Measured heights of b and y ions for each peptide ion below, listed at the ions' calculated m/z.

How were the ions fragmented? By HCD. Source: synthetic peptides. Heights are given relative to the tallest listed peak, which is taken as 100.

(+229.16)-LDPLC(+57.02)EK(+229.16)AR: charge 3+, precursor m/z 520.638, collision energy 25
```
- (175.119 2) "y1"
- (302.211 2) "y3++"
- (458.281 49) "b2"
- (551.816 100) "y7++"
- (555.334 1) "b3"
- (609.329 1) "y8++"
- (657.878 1) "b7++"
- (668.418 1) "b4"
- (693.397 4) "b8++"
- (957.491 1) "b6"
```

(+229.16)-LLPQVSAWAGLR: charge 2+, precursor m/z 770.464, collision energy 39
```
- (175.119 24) "y1"
- (343.254 96) "b1"
- (345.224 5) "y3"
- (416.262 7) "y4"
- (456.338 65) "b2"
- (602.341 5) "y5"
- (673.378 4) "y6"
- (681.450 9) "b4"
- (760.410 9) "y7"
- (780.518 5) "b5"
- (859.478 8) "y8"
- (867.550 6) "b6"
- (938.587 14) "b7"
- (987.537 4) "y9"
- (1084.590 100) "y10"
- (1197.674 25) "y11"
- (1252.725 3) "b10"
- (1365.809 4) "b11"
```

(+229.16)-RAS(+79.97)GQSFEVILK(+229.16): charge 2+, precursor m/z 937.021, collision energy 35
```
- (376.276 100) "y1"
- (386.271 24) "b1"
- (457.308 7) "b2"
- (489.360 48) "y2"
- (602.444 21) "y3"
- (636.303 4) "b9++"
- (701.512 12) "y4"
- (830.555 7) "y5"
- (1064.655 5) "y7"
- (1249.735 13) "y9"
```

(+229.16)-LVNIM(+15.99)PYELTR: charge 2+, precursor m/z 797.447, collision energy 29
```
- (175.119 41) "y1"
- (276.167 4) "y2"
- (343.254 100) "b1"
- (389.251 40) "y3"
- (442.323 77) "b2"
- (518.293 3) "y4"
- (556.366 40) "b3"
- (669.450 48) "b4"
- (778.409 57) "y6"
- (816.485 69) "b5"
- (925.445 21) "y7"
- (1038.529 10) "y8"
- (1076.601 4) "b7"
- (1152.572 34) "y9"
- (1205.644 22) "b8"
- (1251.640 35) "y10"
- (1318.728 4) "b9"
- (1419.776 12) "b10"
```

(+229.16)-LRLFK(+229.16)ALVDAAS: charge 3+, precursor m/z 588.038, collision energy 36
```
- (106.050 18) "y1"
- (177.087 18) "y2"
- (250.181 4) "b2++"
- (558.887 4) "b5++"
- (594.405 11) "b6++"
- (650.947 21) "b7++"
- (700.481 11) "b8++"
- (757.995 100) "b9++"
- (793.513 39) "b10++"
- (829.032 7) "b11++"
```

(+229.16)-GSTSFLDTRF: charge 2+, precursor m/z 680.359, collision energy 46
```
- (166.086 4) "y1"
- (287.192 18) "b1"
- (322.187 9) "y2"
- (374.224 18) "b2"
- (423.235 100) "y3"
- (475.271 18) "b3"
- (538.262 2) "y4"
- (562.303 48) "b4"
- (651.346 2) "y5"
- (709.372 21) "b5"
- (822.456 4) "b6"
- (937.483 10) "b7"
- (1038.531 2) "b8"
```

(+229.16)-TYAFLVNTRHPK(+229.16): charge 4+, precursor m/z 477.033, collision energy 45
```
- (237.168 7) "y2++"
- (305.697 5) "y3++"
- (331.218 53) "b1"
- (376.276 35) "y1"
- (383.748 2) "y4++"
- (434.272 6) "y5++"
- (473.328 71) "y2"
- (491.293 21) "y6++"
- (494.281 84) "b2"
- (540.827 24) "y7++"
- (565.318 100) "b3"
- (597.369 9) "y8++"
- (610.387 7) "y3"
- (670.904 2) "y9++"
- (712.387 36) "b4"
- (825.471 9) "b5"
- (924.539 8) "b6"
```

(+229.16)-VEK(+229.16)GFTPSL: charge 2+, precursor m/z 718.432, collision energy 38
```
- (132.102 2) "y1"
- (219.134 19) "y2"
- (316.187 59) "y3"
- (329.239 28) "b1"
- (417.234 9) "y4"
- (436.784 21) "b4++"
- (458.281 21) "b2"
- (510.318 78) "b5++"
- (560.842 100) "b6++"
- (609.368 4) "b7++"
- (652.884 20) "b8++"
- (815.539 3) "b3"
- (872.561 5) "b4"
- (978.582 6) "y7"
- (1019.629 10) "b5"
- (1107.625 6) "y8"
- (1120.677 10) "b6"
```

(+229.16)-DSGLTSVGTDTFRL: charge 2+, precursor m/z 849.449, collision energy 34
```
- (288.203 7) "y2"
- (345.197 62) "b1"
- (432.229 18) "b2"
- (435.271 8) "y3"
- (489.251 27) "b3"
- (536.319 100) "y4"
- (602.335 34) "b4"
- (651.346 5) "y5"
- (703.382 28) "b5"
- (752.394 2) "y6"
- (783.902 26) "b13++"
- (790.414 37) "b6"
- (809.415 18) "y7"
- (889.483 20) "b7"
- (908.484 8) "y8"
- (946.504 12) "b8"
- (995.516 11) "y9"
- (1047.552 6) "b9"
- (1096.563 15) "y10"
- (1162.579 37) "b10"
- (1209.647 4) "y11"
- (1263.627 5) "b11"
- (1266.669 9) "y12"
- (1353.701 28) "y13"
- (1410.695 4) "b12"
```

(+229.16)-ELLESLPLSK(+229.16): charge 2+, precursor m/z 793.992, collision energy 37
```
- (359.213 40) "b1"
- (376.276 16) "y1"
- (463.308 23) "y2"
- (472.297 35) "b2"
- (576.392 4) "y3"
- (585.381 26) "b3"
- (673.445 100) "y4"
- (714.424 35) "b4"
- (786.529 13) "y5"
- (801.456 48) "b5"
- (873.561 20) "y6"
- (914.540 28) "b6"
- (1002.603 16) "y7"
- (1011.592 2) "b7"
- (1115.687 11) "y8"
- (1124.676 4) "b8"
- (1211.708 2) "b9"
- (1228.771 7) "y9"
```

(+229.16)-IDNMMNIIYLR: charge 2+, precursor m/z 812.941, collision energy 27
```
- (175.119 50) "y1"
- (288.203 7) "y2"
- (343.254 46) "b1"
- (451.266 12) "y3"
- (458.281 100) "b2"
- (564.350 12) "y4"
- (572.324 11) "b3"
- (677.434 6) "y5"
- (703.365 13) "b4"
- (791.477 12) "y6"
- (948.448 17) "b6"
- (1053.558 7) "y8"
- (1061.532 24) "b7"
- (1167.601 42) "y9"
- (1174.616 20) "b8"
- (1282.628 26) "y10"
```

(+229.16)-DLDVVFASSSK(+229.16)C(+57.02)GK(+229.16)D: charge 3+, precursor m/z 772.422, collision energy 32
```
- (345.197 47) "b1"
- (458.281 23) "b2"
- (533.310 15) "y5++"
- (548.324 18) "y3"
- (573.308 100) "b3"
- (576.826 22) "y6++"
- (620.342 38) "y7++"
- (663.858 44) "y8++"
- (672.377 49) "b4"
- (699.377 35) "y9++"
- (771.445 61) "b5"
- (804.456 25) "b11++"
- (822.445 32) "y11++"
- (871.979 76) "y12++"
- (884.471 11) "b12++"
- (918.513 17) "b6"
- (929.493 28) "y13++"
- (986.035 25) "y14++"
- (989.551 12) "b7"
- (1152.645 7) "y6"
- (1326.709 10) "y8"
```

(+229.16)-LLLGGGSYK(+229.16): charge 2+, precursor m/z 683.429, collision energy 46
```
- (343.254 100) "b1"
- (376.276 24) "y1"
- (456.338 51) "b2"
- (539.339 11) "y2"
- (569.422 12) "b3"
- (626.371 3) "y3"
- (626.444 4) "b4"
- (683.393 3) "y4"
- (683.465 3) "b5"
- (740.414 4) "y5"
- (740.487 3) "b6"
- (797.435 16) "y6"
- (827.519 3) "b7"
- (910.520 7) "y7"
- (1023.604 4) "y8"
```

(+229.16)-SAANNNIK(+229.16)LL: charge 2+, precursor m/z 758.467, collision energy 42
```
- (317.202 86) "b1"
- (388.239 77) "b2"
- (459.276 49) "b3"
- (529.332 3) "y7++"
- (573.319 42) "b4"
- (602.444 67) "y3"
- (636.377 65) "b8++"
- (687.362 47) "b5"
- (692.919 9) "b9++"
- (715.528 17) "y4"
- (801.405 100) "b6"
- (829.571 11) "y5"
- (914.489 42) "b7"
- (943.614 8) "y6"
- (1057.657 8) "y7"
- (1128.694 9) "y8"
- (1199.731 8) "y9"
```